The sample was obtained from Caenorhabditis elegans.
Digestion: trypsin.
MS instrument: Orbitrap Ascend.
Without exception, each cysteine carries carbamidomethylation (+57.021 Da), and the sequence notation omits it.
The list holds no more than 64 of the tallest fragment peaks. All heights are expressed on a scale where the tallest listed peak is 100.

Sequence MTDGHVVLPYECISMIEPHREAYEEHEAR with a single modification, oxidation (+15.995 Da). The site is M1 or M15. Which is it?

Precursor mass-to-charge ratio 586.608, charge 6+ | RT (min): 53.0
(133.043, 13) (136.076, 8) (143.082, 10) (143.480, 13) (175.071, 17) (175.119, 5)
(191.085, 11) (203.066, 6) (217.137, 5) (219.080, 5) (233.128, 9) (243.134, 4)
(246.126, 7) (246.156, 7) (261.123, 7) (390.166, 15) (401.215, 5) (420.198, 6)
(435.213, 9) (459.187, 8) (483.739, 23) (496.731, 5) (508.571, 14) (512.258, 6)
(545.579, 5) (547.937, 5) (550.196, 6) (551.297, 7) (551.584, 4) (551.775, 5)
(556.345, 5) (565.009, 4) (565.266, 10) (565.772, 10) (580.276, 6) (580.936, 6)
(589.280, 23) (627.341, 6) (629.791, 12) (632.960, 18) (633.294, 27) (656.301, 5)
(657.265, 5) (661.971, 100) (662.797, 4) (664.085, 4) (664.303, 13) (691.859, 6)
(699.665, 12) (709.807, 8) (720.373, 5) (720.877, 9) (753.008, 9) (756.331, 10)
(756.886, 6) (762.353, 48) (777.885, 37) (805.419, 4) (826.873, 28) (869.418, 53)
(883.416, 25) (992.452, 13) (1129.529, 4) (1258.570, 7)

The site that agrees with b9++ at 483.739, y16+++ at 661.971 and b8 at 869.418 is M1 and not M15. Answer: M1 (M(+15.99)TDGHVVLPYECISMIEPHREAYEEHEAR).

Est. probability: 0.90
Fragment matches: {"661.971": "y16+++", "869.418": "b8", "762.353": "y12++", "826.873": "y13++", "633.294": "y15+++ isotope", "883.416": "y14++", "483.739": "b9++", "589.280": "y14+++", "632.960": "y15+++", "390.166": "int PYE", "508.571": "y12+++", "992.452": "y16++", "133.043": "imm. C(cam)", "699.665": "y17+++", "629.791": "b11++", "191.085": "int SM-CO", "756.331": "b7", "565.772": "b10++ isotope", "565.266": "b10++", "753.008": "y18+++", "233.128": "int PY-CO", "435.213": "b8++", "709.807": "b12++", "136.076": "imm. Y", "261.123": "int PY", "246.156": "y2", "1258.570": "b11", "550.196": "int PYEC", "512.258": "y4", "175.119": "y1", "219.080": "int SM", "657.265": "b6", "805.419": "b8-CH4SO", "1129.529": "b10", "551.584": "y13+++", "243.134": "int IE"}